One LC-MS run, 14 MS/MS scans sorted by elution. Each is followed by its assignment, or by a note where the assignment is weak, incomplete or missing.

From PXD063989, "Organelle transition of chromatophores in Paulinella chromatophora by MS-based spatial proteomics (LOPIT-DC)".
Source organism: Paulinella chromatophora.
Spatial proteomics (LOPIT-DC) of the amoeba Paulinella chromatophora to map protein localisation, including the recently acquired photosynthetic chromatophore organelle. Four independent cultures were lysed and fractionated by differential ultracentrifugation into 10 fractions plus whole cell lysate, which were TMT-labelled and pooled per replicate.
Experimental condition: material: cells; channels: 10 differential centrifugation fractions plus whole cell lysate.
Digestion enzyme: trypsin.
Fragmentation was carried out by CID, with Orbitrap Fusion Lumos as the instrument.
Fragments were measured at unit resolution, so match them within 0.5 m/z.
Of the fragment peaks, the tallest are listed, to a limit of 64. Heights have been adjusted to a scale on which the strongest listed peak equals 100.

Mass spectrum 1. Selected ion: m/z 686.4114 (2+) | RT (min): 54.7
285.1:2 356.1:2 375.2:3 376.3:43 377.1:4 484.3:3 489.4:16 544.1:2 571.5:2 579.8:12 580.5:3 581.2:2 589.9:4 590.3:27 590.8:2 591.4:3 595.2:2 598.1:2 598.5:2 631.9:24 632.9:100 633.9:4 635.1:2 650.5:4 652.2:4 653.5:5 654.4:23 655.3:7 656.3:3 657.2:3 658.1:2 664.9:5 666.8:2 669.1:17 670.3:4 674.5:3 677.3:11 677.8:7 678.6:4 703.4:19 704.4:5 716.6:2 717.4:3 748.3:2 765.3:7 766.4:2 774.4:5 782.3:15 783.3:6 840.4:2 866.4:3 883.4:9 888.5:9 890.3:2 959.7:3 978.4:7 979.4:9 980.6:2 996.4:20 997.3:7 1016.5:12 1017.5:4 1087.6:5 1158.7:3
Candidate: NVAAGANAITLK[+229.1629] (secure)
Elemental formula: C57[13C]4H107N16[15N]O18; Precursor error: -0.2 ppm; Explained intensity: 56%
Explained peaks:
285.1,b3
356.1,b4
376.3,y1
377.1,y1 isotope
484.3,b6
489.4,y2
579.8,y10(2+)
581.2,b7-NH3
590.3,y3
652.2,b8-NH3
669.1,b8
670.3,b8 isotope
677.3,parent-H2O(2+)
703.4,y4
704.4,y4 isotope
765.3,b9-NH3
766.4,b9-NH3 isotope
774.4,y5
782.3,b9
783.3,b9 isotope
866.4,b10-NH3
883.4,b10
888.5,y6
959.7,y7
978.4,b11-H2O
979.4,b11-NH3
980.6,b11-NH3 isotope
996.4,b11
997.3,b11 isotope
1016.5,y8
1017.5,y8 isotope
1087.6,y9
1158.7,y10

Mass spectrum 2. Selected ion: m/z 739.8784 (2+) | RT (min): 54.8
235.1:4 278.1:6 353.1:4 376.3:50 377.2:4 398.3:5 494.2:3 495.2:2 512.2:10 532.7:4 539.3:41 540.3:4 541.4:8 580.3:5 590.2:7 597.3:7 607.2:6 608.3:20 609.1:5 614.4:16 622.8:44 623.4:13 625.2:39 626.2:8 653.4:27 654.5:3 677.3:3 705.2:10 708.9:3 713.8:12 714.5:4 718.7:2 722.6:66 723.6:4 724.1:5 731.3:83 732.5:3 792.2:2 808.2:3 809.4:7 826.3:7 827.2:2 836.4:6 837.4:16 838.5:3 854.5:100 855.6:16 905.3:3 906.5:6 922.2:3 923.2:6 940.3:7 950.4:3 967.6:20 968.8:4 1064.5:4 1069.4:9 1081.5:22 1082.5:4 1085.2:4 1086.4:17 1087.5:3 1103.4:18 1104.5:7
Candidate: SFYNLNSNYK[+229.1629] (secure)
Elemental formula: C65[13C]4H100N15[15N]O20; Precursor error: +1.2 ppm; Explained intensity: 75%
Explained peaks:
235.1,b2
376.3,y1
377.2,y1 isotope
398.3,b3
494.2,b4-H2O
512.2,b4
539.3,y2
540.3,y2 isotope
541.4,y7(2+)
597.3,a5
607.2,b5-H2O
608.3,b5-NH3
609.1,b5-NH3 isotope
622.8,y8(2+)
625.2,b5
626.2,b5 isotope
653.4,y3
654.5,y3 isotope
731.3,parent-H2O(2+)
826.3,b7
827.2,b7 isotope
836.4,y5-H2O
837.4,y5-NH3
838.5,y5-NH3 isotope
854.5,y5
855.6,y5 isotope
940.3,b8
950.4,y6-NH3
967.6,y6
1064.5,y7-NH3
1081.5,y7
1082.5,y7 isotope
1086.4,b9-NH3
1087.5,b9-NH3 isotope
1103.4,b9
1104.5,b9 isotope

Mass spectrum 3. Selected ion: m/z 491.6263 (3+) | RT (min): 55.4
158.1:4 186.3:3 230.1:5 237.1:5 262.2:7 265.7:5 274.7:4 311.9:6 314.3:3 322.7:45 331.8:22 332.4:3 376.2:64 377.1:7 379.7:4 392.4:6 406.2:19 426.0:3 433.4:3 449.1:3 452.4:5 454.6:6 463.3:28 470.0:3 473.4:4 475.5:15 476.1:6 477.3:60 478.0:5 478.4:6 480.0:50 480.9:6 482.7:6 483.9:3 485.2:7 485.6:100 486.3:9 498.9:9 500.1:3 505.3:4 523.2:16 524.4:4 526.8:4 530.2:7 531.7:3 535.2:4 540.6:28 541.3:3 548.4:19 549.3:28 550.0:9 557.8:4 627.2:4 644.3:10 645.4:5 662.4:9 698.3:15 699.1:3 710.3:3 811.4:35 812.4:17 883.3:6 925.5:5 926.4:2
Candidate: LRLEDAINATK[+229.1629] (secure)
Elemental formula: C61[13C]4H114N17[15N]O20; Precursor error: +0.6 ppm; Explained intensity: 57%
Explained peaks:
314.3,b5(2+)
331.8,y4(2+)
376.2,y1
377.1,y1 isotope
406.2,b7(2+)
463.3,b8(2+)
477.3,y2
485.6,parent-H2O(3+)
498.9,b9(2+)
548.4,y3
549.3,b10(2+)
644.3,y4-H2O
662.4,y4
698.3,b6
811.4,b7
812.4,b7 isotope
925.5,b8
926.4,b8 isotope

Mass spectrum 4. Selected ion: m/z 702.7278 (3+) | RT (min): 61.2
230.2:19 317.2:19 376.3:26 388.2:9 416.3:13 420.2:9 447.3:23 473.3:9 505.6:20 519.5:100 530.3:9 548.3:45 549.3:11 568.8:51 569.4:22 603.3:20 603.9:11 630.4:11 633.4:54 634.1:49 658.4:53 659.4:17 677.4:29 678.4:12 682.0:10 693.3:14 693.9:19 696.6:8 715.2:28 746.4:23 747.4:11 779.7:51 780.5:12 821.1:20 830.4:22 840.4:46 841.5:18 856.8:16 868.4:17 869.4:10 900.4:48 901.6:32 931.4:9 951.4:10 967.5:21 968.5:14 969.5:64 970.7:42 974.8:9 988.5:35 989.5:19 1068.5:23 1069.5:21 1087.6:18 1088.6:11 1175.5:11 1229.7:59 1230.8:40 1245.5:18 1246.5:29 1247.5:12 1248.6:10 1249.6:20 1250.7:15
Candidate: [+229.1629]-GITINTAHVEYETAK[+229.1629] with an M+1 precursor (secure)
Elemental formula: C88[13C]8H155N21[15N]2O29; Explained intensity: 50%
Explained peaks:
376.3,y1
447.3,y2
473.3,a3
519.5,b8(2+)
530.3,y3-H2O
548.3,y3
549.3,y3 isotope
568.8,b9(2+)
603.3,y8(2+)
633.4,b10(2+)
677.4,y4
678.4,y4 isotope
696.6,parent-H2O(3+)
715.2,b11(2+)
746.4,y11(2+)
779.7,b12(2+)
821.1,b13-H2O(2+)
830.4,b13(2+)
840.4,y5
841.5,y5 isotope
900.4,b7
901.6,b7 isotope
951.4,y6-H2O
969.5,y6
1068.5,y7

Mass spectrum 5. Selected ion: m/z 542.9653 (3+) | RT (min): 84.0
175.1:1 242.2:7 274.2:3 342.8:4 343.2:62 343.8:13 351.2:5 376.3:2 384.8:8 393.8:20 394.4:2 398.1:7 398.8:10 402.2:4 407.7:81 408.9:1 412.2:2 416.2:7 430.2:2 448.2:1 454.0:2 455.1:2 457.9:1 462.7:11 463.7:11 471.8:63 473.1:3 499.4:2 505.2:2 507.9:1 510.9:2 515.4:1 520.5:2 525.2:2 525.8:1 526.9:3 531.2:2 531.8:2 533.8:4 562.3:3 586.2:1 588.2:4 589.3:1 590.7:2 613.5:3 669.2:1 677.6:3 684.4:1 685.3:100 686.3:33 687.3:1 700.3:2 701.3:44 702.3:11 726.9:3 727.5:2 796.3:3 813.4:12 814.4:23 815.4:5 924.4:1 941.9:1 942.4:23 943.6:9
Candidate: [+229.1629]-LQN[+0.9840]DIQPWQVR (probable)
Elemental formula: C70[13C]4H116N19[15N]O21; Precursor error: +0.8 ppm; Explained intensity: 78%
Explained peaks:
274.2,y2
343.2,b1 or y5(2+)
398.8,b5-H2O(2+) or y6-NH3(2+)
402.2,y3
407.7,b5(2+) or y6(2+)
462.7,b6-H2O(2+)
471.8,b6(2+)
588.2,y4
589.3,y4 isotope
613.5,b8(2+)
685.3,y5
686.3,y5 isotope
701.3,b4
702.3,b4 isotope
726.9,b10(2+)
813.4,y6
814.4,b5
815.4,b5 isotope
942.4,b6
943.6,b6 isotope

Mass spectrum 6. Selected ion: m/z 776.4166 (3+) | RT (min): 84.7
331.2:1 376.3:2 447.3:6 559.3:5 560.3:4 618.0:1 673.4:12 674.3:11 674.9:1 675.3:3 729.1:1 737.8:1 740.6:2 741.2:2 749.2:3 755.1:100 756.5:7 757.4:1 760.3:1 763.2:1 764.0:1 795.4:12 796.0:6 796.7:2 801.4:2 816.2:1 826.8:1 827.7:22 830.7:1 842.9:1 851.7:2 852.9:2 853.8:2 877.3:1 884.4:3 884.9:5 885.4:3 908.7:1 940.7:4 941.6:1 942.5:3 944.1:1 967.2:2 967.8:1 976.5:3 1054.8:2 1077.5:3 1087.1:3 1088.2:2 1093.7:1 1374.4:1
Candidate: [+229.1629]-TLN[+0.9840]DM[+15.9949]RQEYEQLIAK[+229.1629] (secure)
Elemental formula: C95[13C]8H169N23[15N]2O33S; Precursor error: +1.5 ppm; Explained intensity: 60%
Explained peaks:
447.3,y2
559.3,b3
673.4,y4
755.1,b10-H2O(2+) or b10-NH3(2+)
801.4,y5
827.7,y11(2+) or b11(2+)
884.4,b12(2+)
942.5,y13(2+)
976.5,b14(2+)

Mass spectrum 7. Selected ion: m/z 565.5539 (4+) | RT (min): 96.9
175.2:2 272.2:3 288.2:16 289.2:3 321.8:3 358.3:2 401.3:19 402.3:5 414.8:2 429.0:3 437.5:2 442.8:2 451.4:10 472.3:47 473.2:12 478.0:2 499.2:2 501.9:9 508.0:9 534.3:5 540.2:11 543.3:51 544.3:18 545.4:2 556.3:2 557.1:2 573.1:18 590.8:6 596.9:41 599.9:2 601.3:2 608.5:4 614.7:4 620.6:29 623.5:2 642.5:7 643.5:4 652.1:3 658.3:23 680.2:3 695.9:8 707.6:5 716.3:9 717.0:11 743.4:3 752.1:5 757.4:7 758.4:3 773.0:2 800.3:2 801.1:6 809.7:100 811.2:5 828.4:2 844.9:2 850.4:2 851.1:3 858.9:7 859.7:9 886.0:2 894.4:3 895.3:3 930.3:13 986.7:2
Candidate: NK[+229.1629]ENWLNSSEADVAALIR (secure)
Elemental formula: C95[13C]4H160N27[15N]O32; Precursor error: +0.3 ppm; Explained intensity: 57%
Explained peaks:
175.2,y1
272.2,y5(2+)
288.2,y2
321.8,y6(2+)
358.3,b4(2+)
401.3,y3
402.3,y3 isotope
451.4,b5(2+)
472.3,y4 or b2
508.0,b6(2+)
543.3,y5
544.3,y5 isotope
601.3,b3
642.5,y6
716.3,b10(2+)
752.1,b11(2+)
757.4,y7
758.4,y7 isotope
773.0,y14(2+)
809.7,b12(2+)
828.4,y8
858.9,b13(2+)
930.3,b15(2+)

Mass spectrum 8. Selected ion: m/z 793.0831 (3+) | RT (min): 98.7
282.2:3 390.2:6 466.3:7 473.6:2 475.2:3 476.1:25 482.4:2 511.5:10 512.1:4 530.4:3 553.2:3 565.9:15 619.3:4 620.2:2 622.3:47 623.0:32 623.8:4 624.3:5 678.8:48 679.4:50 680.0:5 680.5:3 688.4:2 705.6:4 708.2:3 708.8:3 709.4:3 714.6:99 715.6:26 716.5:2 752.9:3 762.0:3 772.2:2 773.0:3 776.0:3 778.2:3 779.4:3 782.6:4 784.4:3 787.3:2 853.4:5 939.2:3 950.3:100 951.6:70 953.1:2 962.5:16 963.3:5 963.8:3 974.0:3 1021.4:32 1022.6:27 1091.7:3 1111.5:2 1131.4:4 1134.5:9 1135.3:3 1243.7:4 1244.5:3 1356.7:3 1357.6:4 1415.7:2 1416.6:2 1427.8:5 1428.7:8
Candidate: [+229.1629]-ELFSQQPALIAPGGN[+0.9840]AYTNR (probable)
Elemental formula: C103[13C]4H166N27[15N]O33; Precursor error: -0.1 ppm; Explained intensity: 58%
Explained peaks:
390.2,y3
476.1,y9(2+)
511.5,y10(2+)
553.2,y4
565.9,b8(2+)
619.3,b3
622.3,b9(2+)
679.4,b10(2+)
688.4,b4-H2O
714.6,b11(2+)
853.4,y8
950.3,y9
962.5,b6
1021.4,y10
1134.5,y11
1135.3,y11 isotope
1243.7,b9
1244.5,b9 isotope
1356.7,b10
1415.7,y14
1416.6,y14 isotope
1427.8,b11

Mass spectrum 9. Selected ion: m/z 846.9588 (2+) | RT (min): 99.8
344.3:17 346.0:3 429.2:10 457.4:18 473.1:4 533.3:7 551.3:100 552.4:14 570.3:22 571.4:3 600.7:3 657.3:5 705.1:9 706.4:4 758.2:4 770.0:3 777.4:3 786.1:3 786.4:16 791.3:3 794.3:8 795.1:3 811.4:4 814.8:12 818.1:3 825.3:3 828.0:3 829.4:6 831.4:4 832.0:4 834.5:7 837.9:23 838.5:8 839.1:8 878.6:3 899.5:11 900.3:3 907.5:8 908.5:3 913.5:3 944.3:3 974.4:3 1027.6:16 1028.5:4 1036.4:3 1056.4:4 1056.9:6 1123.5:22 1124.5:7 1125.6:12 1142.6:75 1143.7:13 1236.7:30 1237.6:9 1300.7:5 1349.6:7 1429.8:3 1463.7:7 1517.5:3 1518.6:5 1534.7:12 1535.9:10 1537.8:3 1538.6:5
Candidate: [+229.1629]-NILSEIQN[+0.9840]GTFAR (secure)
Elemental formula: C71[13C]4H122N19[15N]O24; Precursor error: -0.9 ppm; Explained intensity: 72%
Explained peaks:
344.3,b1
429.2,a2
457.4,b2
533.3,y5-H2O
551.3,y5
570.3,b3
571.4,b3 isotope
657.3,b4
777.4,y7-NH3
786.4,b5
794.3,y7
795.1,y7 isotope
837.9,parent-H2O(2+)
899.5,b6
907.5,y8
908.5,y8 isotope
1027.6,b7
1028.5,b7 isotope
1036.4,y9
1123.5,y10
1124.5,y10 isotope
1125.6,b8-NH3
1142.6,b8
1143.7,b8 isotope
1236.7,y11
1237.6,y11 isotope
1300.7,b10
1349.6,y12
1429.8,b11-H2O

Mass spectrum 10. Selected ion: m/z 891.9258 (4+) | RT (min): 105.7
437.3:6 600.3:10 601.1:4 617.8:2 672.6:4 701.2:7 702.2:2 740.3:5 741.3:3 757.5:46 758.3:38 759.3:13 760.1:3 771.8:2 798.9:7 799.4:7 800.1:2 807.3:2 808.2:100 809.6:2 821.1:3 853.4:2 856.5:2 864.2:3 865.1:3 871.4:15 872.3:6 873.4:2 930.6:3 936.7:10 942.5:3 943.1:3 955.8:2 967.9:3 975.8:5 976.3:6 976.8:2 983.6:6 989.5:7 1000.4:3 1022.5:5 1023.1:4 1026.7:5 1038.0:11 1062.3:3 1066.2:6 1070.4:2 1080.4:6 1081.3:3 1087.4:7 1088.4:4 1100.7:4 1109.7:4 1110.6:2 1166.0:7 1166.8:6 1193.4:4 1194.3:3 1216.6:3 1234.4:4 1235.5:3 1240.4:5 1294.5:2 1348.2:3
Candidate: [+229.1629]-ASAISIANDRN[+0.9840]GITPGDC[+57.0215]SSLM[+15.9949]SEIGTYFDR (probable); alternatively [+229.1629]-ASAISIAN[+0.9840]DRNGITPGDC[+57.0215]SSLM[+15.9949]SEIGTYFDR (outside chance)
These differ only in where the modification sits.
Elemental formula: C146[13C]4H239N40[15N]O55S2; Precursor error: +0.8 ppm; Explained intensity: 64%
Explained peaks (top candidate):
437.3,y3
600.3,y4
601.1,y4 isotope
701.2,y5
702.2,y5 isotope
740.3,y6-H2O
757.5,b13(2+)
758.3,y6
759.3,y6 isotope
808.2,b14(2+)
853.4,y7-H2O
856.5,b15(2+)
871.4,y7
872.3,y7 isotope
942.5,b17(2+)
1000.4,y8
1022.5,b18(2+)
1070.4,y9-NH3
1087.4,y9
1088.4,y9 isotope
1166.0,b21(2+)
1234.4,y10
1235.5,y10 isotope

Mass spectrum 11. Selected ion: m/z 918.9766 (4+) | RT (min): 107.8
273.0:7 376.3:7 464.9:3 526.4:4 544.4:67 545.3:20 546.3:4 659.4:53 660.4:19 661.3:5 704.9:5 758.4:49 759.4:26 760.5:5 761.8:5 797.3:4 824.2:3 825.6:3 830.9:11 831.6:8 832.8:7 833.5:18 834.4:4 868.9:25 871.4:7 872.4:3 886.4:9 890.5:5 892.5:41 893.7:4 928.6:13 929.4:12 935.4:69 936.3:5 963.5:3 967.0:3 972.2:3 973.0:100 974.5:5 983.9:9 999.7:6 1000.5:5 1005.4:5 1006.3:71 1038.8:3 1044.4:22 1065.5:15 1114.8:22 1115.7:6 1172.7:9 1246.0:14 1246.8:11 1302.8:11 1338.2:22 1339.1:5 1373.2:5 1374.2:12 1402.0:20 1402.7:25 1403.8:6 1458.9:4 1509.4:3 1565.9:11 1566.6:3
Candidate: [+229.1629]-NK[+229.1629]PFNEGYNAAN[+0.9840]GEYVDM[+15.9949]LAAGIVDPAK[+229.1629] (probable)
Elemental formula: C155[13C]12H257N36[15N]3O51S; Precursor error: +0.6 ppm; Explained intensity: 38%
Explained peaks:
376.3,y1
464.9,y7(2+)
526.4,y3-H2O
544.4,y3
545.3,y3 isotope
659.4,y4
660.4,y4 isotope
704.9,b8(2+)
758.4,y5
759.4,y5 isotope
797.3,b10(2+)
871.4,y6
872.4,y6 isotope
890.5,b12(2+)
928.6,y7
974.5,b14-H2O(2+)
983.9,b14(2+)
999.7,y8
1000.5,y8 isotope
1114.8,b16(2+)
1246.0,b18(2+)
1373.2,b21(2+)
1402.0,b22(2+)

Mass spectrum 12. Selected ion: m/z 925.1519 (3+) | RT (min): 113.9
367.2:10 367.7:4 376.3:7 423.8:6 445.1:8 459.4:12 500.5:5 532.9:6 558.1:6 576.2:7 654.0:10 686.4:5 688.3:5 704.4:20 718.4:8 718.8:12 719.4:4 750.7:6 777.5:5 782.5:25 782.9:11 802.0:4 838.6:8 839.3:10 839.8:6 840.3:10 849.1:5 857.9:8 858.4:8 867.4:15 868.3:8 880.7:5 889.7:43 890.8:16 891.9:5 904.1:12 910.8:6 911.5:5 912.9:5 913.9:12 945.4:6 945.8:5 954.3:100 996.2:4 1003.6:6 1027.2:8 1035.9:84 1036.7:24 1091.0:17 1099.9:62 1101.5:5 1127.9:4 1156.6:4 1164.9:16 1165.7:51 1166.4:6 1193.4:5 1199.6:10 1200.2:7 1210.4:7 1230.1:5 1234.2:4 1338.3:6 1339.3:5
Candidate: SDLEMQYETLQEELM[+15.9949]ALK[+229.1629]K[+229.1629] (secure)
Elemental formula: C115[13C]8H203N25[15N]2O40S2; Precursor error: +0.3 ppm; Explained intensity: 60%
Explained peaks:
367.2,y2(2+)
376.3,y1
445.1,b4
459.4,y4(2+)
532.9,y5(2+)
576.2,b5
654.0,y7(2+)
704.4,b6
718.8,y8(2+)
782.5,y9(2+)
839.3,y10(2+) or a7
857.9,y17(3+)
867.4,b7
868.3,b7 isotope
889.7,y11(2+)
954.3,y12(2+)
1035.9,y13(2+)
1091.0,y14-H2O(2+) or y14-NH3(2+)
1099.9,y14(2+)
1164.9,y15(2+)
1199.6,b18(2+)
1210.4,b10

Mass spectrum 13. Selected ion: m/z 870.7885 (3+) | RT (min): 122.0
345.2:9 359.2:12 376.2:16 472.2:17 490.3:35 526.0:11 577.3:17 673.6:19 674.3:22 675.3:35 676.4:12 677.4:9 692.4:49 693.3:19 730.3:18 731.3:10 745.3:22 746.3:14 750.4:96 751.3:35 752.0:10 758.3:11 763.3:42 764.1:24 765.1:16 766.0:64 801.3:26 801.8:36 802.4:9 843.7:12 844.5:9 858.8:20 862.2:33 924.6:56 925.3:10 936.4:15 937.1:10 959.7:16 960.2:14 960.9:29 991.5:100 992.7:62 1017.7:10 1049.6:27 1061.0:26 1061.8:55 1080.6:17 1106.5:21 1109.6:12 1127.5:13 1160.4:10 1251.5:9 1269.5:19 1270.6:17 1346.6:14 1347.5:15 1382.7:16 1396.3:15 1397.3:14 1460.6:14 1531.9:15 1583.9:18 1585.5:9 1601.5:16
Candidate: [+229.1629]-GEFIN[+0.9840]AGQIDALAAM[+15.9949]VADSNK[+229.1629] (favoured); alternatively [+229.1629]-GEFINAGQ[+0.9840]IDALAAM[+15.9949]VADSNK[+229.1629] (outside chance)
These differ only in where the modification sits.
Explained peaks (top candidate):
359.2,y1-NH3
376.2,y1
472.2,y2-H2O
490.3,y2
577.3,y3
674.3,y4-H2O or b11(2+)
692.4,y4
693.3,y4 isotope
730.3,b12(2+)
745.3,y5-H2O
763.3,y5
764.1,y5 isotope
766.0,b13(2+)
801.8,b14(2+)
862.2,y6 or b6
924.6,b16(2+)
960.2,b17(2+)
1017.7,b18(2+)
1061.0,b19(2+)
1080.6,y8
1160.4,b9
1346.6,b11
1347.5,b11 isotope
1601.5,b14

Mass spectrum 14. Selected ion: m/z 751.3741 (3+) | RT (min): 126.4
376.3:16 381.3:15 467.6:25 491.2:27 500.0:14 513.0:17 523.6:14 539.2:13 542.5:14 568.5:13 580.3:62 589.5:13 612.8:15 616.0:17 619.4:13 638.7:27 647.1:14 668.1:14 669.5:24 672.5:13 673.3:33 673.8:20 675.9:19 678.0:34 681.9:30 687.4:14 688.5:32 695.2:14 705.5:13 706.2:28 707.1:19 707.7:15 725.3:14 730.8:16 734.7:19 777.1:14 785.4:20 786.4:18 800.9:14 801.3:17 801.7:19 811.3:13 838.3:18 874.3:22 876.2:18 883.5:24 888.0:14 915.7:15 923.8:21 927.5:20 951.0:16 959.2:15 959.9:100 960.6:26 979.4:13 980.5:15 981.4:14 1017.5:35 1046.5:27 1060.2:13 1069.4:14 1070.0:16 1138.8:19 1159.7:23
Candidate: [+229.1629]-GEFINAGQIDALAAM[+15.9949]VADSN (uncertain)
Explained peaks:
580.3,b9(2+)
673.3,b11(2+)
800.9,b14(2+)
959.9,b17(2+)
1017.5,b18(2+)
1046.5,b8
1159.7,b9